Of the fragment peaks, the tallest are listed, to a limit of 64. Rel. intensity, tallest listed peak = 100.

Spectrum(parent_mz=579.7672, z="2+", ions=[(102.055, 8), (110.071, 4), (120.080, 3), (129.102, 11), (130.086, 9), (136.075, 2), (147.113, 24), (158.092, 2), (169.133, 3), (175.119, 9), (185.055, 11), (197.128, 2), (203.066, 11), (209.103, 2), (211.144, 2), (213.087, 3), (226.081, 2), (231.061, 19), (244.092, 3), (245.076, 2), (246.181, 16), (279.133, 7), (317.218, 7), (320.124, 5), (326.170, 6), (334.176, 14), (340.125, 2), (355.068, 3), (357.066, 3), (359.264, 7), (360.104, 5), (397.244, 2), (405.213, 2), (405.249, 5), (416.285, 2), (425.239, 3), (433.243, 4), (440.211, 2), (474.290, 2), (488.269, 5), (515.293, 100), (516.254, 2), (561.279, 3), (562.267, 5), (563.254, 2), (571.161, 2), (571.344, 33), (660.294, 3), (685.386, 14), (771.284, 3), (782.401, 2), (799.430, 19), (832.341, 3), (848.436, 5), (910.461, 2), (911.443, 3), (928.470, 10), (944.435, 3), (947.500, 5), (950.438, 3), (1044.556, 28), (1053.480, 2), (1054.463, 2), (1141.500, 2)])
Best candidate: DDENNPDLVK [very high, 99%]
Elemental formula: C47H75N13O21
Error: -0.2 ppm
Explained intensity: 43%
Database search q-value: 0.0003
Matched peaks:
mz,ion
102.055,immonium E
129.102,y1-H2O
130.086,y1-NH3
147.113,y1
203.066,a2
231.061,b2
246.181,y2
326.170,int. PDL
359.264,y3
360.104,b3
425.239,int. PDLV
440.211,int. NPDL
474.290,y4
571.161,b5-NH3
571.344,y5
685.386,y6
782.401,y7-NH3
799.430,y7
910.461,y8-H2O
911.443,y8-NH3
928.470,y8

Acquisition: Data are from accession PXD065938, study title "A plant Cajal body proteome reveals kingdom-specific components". The sample derives from Nicotiana benthamiana. Recorded for this sample: material: leaf nuclear fractions and isolated Cajal bodies; extract: fluorescence-activated sorted nuclei and particles, crosslink reversed; method: label-free, Orbitrap Exploris 480, top20 HCD; pooled peak list. Enzymatic digestion was performed using trypsin. Fragments with a clear isotope pattern were recalculated as singly charged ions.